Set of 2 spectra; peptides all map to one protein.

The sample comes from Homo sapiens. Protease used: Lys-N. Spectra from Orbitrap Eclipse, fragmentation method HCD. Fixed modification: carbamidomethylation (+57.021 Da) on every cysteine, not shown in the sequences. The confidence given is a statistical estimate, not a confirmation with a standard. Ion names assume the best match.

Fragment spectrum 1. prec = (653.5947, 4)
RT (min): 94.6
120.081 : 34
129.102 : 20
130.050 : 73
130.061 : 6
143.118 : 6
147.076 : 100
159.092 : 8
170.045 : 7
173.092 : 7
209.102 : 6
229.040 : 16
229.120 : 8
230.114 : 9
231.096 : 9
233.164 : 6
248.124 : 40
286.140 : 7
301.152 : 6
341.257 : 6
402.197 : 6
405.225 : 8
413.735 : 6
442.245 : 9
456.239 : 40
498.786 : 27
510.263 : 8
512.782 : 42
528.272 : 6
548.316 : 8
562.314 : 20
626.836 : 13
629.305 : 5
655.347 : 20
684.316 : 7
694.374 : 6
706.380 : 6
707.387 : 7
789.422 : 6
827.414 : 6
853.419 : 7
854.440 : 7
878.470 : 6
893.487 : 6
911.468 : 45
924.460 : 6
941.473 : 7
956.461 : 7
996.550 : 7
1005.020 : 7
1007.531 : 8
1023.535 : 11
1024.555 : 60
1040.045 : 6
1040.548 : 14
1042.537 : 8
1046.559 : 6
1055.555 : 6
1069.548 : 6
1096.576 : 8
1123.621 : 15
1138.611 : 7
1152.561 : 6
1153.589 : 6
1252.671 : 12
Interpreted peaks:
- y1 +Q, 147.076
- y2 +T, 248.124
- y10, 1042.537
- b3 +KVI, 341.257
- b6 +HDN, 707.387
- b7 +F, 854.440
- b8 +G, 911.468
- b8(2+), 456.239
- b9 +I, 1024.555
- b9(2+), 512.782
- b10 +V, 1123.621
- b10(2+), 562.314
- b11 +E, 1252.671
- b11(2+), 626.836
- b12(2+) +G, 655.347
- b19(2+), 1040.045
- b20(2+) +I, 1096.576
- y1-NH3, 130.050
- y2-H2O, 230.114
- y2-NH3, 231.096
- y3-H2O, 301.152
- y4-H2O, 402.197
- b9-NH3, 1007.531
- b15-NH3(2+), 827.414
- internal TA, 173.092
- internal HA, 209.102
- internal VE, 229.120
- internal VEG, 286.140
- F immonium, 120.081
- b19(2+) iso1, 1040.548
Peptide: KVIHDNFGIVEGLM(ox)TTVHAITATQ, 0.99

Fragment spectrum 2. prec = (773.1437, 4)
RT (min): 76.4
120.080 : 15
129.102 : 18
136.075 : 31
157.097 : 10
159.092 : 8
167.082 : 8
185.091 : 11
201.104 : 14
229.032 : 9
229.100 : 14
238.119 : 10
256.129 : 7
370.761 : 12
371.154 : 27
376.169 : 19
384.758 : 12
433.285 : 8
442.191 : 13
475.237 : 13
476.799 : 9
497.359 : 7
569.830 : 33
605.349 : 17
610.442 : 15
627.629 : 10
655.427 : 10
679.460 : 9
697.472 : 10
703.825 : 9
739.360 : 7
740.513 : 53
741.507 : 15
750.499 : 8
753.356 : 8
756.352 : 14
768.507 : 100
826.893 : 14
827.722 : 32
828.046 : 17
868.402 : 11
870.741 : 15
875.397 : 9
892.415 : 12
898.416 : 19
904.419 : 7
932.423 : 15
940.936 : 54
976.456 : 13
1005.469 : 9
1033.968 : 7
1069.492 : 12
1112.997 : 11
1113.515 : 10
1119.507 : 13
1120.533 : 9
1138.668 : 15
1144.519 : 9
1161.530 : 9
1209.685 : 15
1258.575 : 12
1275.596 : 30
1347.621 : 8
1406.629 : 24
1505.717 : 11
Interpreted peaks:
- y6, 739.360
- y7 +E, 868.402
- y8 +H, 1005.469
- y9 +N, 1119.507
- y11 +GV, 1275.596
- y12 +M, 1406.629
- y12(2+), 703.825
- y13 +V, 1505.717
- y13(2+), 753.356
- y14(2+) +F, 826.893
- y15(2+) +M, 892.415
- y16(2+) +P, 940.936
- y16(3+), 627.629
- y17(2+) +A, 976.456
- y18(2+) +D, 1033.968
- y19(2+) +A, 1069.492
- y20(2+) +S, 1112.997
- y21(2+) +P, 1161.530
- b4, 497.359
- b5 +I, 610.442
- b6 +S, 697.472
- b7 +A, 768.507
- b7(2+), 384.758
- b8(2+) +P, 433.285
- b9(2+) +S, 476.799
- b11 +AD, 1138.668
- b11(2+), 569.830
- b12 +A, 1209.685
- b12(2+), 605.349
- y11-NH3, 1258.575
- y16-NH3(2+), 932.423
- b6-H2O, 679.460
- b7-H2O, 750.499
- a7, 740.513
- internal GV-CO, 129.102
- internal GV, 157.097
- internal PS-H2O, 167.082
- internal PS, 185.091
- internal PM-CO, 201.104
- internal PM, 229.100
- internal SAP-H2O, 238.119
- internal SAP, 256.129
- internal PSAD, 371.154
- internal PMF, 376.169
- internal PSADA, 442.191
- internal PMFV, 475.237
- F immonium, 120.080
- Y immonium, 136.075
Peptide: KRVIISAPSADAPMFVMGVNHEKYDNSL, 0.99

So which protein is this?
Glyceraldehyde-3-phosphate dehydrogenase (GAPDH, P04406).

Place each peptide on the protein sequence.
KRVIISAPSADAPMFVMGVNHEKYDNSL (117-144), KVIHDNFGIVEGLMTTVHAITATQ (162-185).

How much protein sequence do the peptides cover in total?
52 of 335 residues; coverage 16%.